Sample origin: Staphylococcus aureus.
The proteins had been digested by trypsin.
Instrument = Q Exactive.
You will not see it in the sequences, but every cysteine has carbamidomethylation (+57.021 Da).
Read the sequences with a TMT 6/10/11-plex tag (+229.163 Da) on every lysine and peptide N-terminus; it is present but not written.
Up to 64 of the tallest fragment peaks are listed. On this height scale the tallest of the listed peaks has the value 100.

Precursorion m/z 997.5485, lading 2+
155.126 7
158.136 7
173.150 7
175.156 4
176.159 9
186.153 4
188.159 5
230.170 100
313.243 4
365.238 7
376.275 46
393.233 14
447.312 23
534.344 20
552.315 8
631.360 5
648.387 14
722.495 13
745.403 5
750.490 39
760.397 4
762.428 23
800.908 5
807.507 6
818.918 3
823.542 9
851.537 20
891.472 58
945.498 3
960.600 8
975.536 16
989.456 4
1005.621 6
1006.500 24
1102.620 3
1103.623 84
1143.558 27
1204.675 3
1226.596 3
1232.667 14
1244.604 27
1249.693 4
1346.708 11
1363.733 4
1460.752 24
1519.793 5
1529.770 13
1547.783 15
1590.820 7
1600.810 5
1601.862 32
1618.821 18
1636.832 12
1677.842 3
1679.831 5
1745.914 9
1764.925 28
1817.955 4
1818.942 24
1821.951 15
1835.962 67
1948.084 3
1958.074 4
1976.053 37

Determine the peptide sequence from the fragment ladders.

The precursor sits at m/z 997.5485 with charge 2+, so the neutral mass is 1993.082 Da.

The y ladder begins at 19.018 (water plus a proton) and is read from the C-terminus:
y1 376.275: +357.257 = K(+229.16)
y2 447.312: +71.037 = A
y3 534.344: +87.032 = S
y4 648.387: +114.043 = N
y5 762.428: +114.041 = N
y6 891.472: +129.044 = E
y7 1006.500: +115.028 = D
y8 1143.558: +137.058 = H
y9 1244.604: +101.046 = T
y10 1601.862: +357.258 = K(+229.16)
Difference between MH+ and the last y ion: 392.23 = Y with the terminal +229.16

b-ion ladder, read starting at the N-terminus, from a single proton (1.007):
b1 393.233: +392.226 = Y with the terminal +229.16
b2 750.490: +357.257 = K(+229.16)
b3 851.537: +101.047 = T
b5 1103.623: +252.086 = possibly D + H (order not shown)
b6 1232.667: +129.044 = E
b7 1346.708: +114.041 = N
b8 1460.752: +114.044 = N
b9 1547.783: +87.031 = S
b10 1618.821: +71.038 = A
Last b ion to whole peptide (MH+, less water): 357.26 = K(+229.16)

It matches YKTHDENNSAK, which is 1993.084 Da by calculation.

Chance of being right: 0.99
Peak identities:
- 230.170: whole tag
- 365.238: a1
- 376.275: y1
- 393.233: b1
- 447.312: y2
- 534.344: y3
- 552.315: b5++
- 631.360: y4-NH3
- 648.387: y4
- 722.495: a2
- 745.403: y5-NH3
- 750.490: b2
- 762.428: y5
- 800.908: b10-H2O++
- 823.542: a3
- 851.537: b3
- 891.472: y6
- 1006.500: y7
- 1103.623: b5
- 1143.558: y8
- 1204.675: a6
- 1226.596: y9-H2O
- 1232.667: b6
- 1244.604: y9
- 1346.708: b7
- 1460.752: b8
- 1519.793: a9
- 1529.770: b9-H2O
- 1547.783: b9
- 1590.820: a10
- 1600.810: b10-H2O
- 1601.862: y10
- 1618.821: b10